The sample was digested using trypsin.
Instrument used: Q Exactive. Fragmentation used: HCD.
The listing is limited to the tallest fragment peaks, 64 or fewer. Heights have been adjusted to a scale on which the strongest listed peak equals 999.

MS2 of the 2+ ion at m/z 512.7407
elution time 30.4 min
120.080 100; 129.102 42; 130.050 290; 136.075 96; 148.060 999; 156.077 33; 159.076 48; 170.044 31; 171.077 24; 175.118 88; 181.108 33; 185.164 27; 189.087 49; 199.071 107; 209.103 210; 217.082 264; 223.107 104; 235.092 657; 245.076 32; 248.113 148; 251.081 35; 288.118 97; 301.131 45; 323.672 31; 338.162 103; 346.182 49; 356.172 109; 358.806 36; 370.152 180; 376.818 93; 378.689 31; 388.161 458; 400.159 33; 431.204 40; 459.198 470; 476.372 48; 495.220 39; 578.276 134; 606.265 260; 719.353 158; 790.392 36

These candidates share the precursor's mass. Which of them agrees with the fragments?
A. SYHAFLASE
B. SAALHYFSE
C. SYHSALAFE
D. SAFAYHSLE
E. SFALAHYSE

A, namely SYHAFLASE.

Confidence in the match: firm
Peak assignments:
148.060	y1
235.092	y2
388.161	b3
459.198	b4
606.265	b5
719.353	b6
790.392	b7
130.050	y1-H2O
217.082	y2-H2O
288.118	y3-H2O
378.689	y7-H2O++
370.152	b3-H2O
223.107	a2
431.204	a4
578.276	a5
159.076	int. AS
181.108	int. HA-CO
209.103	int. HA
301.131	int. YH
356.172	int. HAF
120.080	imm(F)
136.075	imm(Y)